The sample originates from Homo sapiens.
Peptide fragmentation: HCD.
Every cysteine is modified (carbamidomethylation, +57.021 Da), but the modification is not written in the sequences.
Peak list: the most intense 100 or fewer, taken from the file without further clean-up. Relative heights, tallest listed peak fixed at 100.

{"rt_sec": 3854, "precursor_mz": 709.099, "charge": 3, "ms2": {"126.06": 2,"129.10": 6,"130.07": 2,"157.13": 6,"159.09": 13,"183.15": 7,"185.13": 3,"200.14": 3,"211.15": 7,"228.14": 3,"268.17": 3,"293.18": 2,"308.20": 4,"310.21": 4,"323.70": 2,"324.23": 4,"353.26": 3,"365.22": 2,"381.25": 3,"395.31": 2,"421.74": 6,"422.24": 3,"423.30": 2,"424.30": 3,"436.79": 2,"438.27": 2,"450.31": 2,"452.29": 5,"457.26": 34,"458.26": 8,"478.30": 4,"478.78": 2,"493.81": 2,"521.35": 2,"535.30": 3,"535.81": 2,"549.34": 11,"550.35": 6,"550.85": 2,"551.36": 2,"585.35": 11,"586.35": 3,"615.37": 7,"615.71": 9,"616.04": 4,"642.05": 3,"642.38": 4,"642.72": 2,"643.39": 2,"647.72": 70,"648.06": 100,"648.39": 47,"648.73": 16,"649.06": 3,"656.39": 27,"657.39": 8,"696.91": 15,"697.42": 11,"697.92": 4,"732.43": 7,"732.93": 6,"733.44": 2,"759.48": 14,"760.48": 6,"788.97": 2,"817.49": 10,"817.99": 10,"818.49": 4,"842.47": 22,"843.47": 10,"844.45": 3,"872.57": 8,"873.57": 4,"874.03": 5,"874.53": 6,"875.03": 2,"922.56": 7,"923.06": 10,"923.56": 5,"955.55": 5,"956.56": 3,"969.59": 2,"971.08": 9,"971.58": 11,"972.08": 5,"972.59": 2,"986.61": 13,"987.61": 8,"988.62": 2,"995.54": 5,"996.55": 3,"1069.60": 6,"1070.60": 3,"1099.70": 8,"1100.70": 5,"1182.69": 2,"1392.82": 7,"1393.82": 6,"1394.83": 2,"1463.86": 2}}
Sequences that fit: {"ALPPLGLAPLLNLWAKPQGR": "firm, 99%"}
Monoisotopic mass: 2124.2572 Da
Backbone bonds with an ion: 14 of 19
Organism: Homo sapiens
Observed mass: 2124.275 Da
Residues whose order the peaks leave open: A1-L2, P9-L10, P17-R20
Annotated peaks:
* 457.26 = y4
* 585.35 = y5
* 293.18 = y5++
* 656.39 = y6
* 842.47 = y7
* 421.74 = y7++
* 955.55 = y8
* 1069.60 = y9
* 535.30 = y9++
* 1182.69 = y10
* 1392.82 = y12
* 696.91 = y12++
* 1463.86 = y13
* 732.43 = y13++
* 788.97 = y14++
* 817.49 = y15++
* 874.03 = y16++
* 922.56 = y17++
* 615.37 = y17+++
* 971.08 = y18++
* 647.72 = y18+++
* 185.13 = b2
* 549.34 = b6
* 157.13 = a2
* 521.35 = a6
* 183.15 = LP-CO internal
* 200.14 = AK internal
* 211.15 = LP internal
* 228.14 = LN internal
* 268.17 = PLG internal
* 308.20 = LPP internal
* 324.23 = PLL internal
* 365.22 = PPLG internal
* 381.25 = PLGL internal
* 438.27 = PLLN internal
* 452.29 = PLGLA internal
* 551.36 = PLLNL internal
* 159.09 = immonium W
* 422.24 = y7++ isotope
* 458.26 = y4 isotope
* 535.81 = y9++ isotope
* 550.35 = b6 isotope
* 586.35 = y5 isotope
* 615.71 = y17+++ isotope
* 616.04 = y17+++ 2nd isotope
* 648.06 = y18+++ isotope
* 648.39 = y18+++ 2nd isotope
* 648.73 = y18+++ 3rd isotope
* 657.39 = y6 isotope
* 697.42 = y12++ isotope
* 697.92 = y12++ 2nd isotope
* 732.93 = y13++ isotope
* 733.44 = y13++ 2nd isotope
* 817.99 = y15++ isotope
* 818.49 = y15++ 2nd isotope
* 843.47 = y7 isotope
* 874.53 = y16++ isotope
* 875.03 = y16++ 2nd isotope
* 923.06 = y17++ isotope
* 923.56 = y17++ 2nd isotope
* 956.56 = y8 isotope
* 971.58 = y18++ isotope
* 972.08 = y18++ 2nd isotope
* 972.59 = y18++ 3rd isotope
* 1070.60 = y9 isotope
* 1393.82 = y12 isotope
* 1394.83 = y12 2nd isotope